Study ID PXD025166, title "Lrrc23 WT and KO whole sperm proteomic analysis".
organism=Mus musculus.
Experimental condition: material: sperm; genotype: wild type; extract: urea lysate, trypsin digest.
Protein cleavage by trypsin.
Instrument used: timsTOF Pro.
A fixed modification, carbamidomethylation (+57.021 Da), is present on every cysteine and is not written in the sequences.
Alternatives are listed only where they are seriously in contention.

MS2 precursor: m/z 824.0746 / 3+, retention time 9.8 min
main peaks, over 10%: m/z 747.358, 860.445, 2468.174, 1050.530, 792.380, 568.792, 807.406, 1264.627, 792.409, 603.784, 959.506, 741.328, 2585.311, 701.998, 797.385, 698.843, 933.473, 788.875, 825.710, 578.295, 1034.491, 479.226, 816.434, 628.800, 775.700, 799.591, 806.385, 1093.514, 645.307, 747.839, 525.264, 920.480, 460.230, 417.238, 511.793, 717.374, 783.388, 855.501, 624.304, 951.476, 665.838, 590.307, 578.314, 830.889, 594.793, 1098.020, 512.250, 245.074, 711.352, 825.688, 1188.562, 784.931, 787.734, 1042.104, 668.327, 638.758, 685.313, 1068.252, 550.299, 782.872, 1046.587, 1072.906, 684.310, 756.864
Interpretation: VNQHVQTLQSECSVLSENLER - fairly high, 90%
Modifications: only the fixed ones
Chemical formula: C101H168N32O38S
Calculated mass: 2469.1918 Da
Intensity explained: 35%
Cleavages seen: 10 of 20
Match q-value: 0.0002
Source protein: Testis-specific serine kinase substrate (Tsks, O54887)
Order not shown by the fragments: V1-H4, Q6-T7, Q9-S10, C12-S13, S16-N18, L19-R21
Fragment matches:
  417.24 y3
  479.23 b4
  578.31 b5
  594.79 y10-18^2
  603.78 y10^2
  624.30 b11-17^2
  668.33 y11^2
  747.36 y6
  747.84 b13-17^2
  797.39 b14-17^2
  807.41 b7
  860.45 y7
  920.48 b8
  959.51 y8
  1188.56 y10-18
  1264.63 b11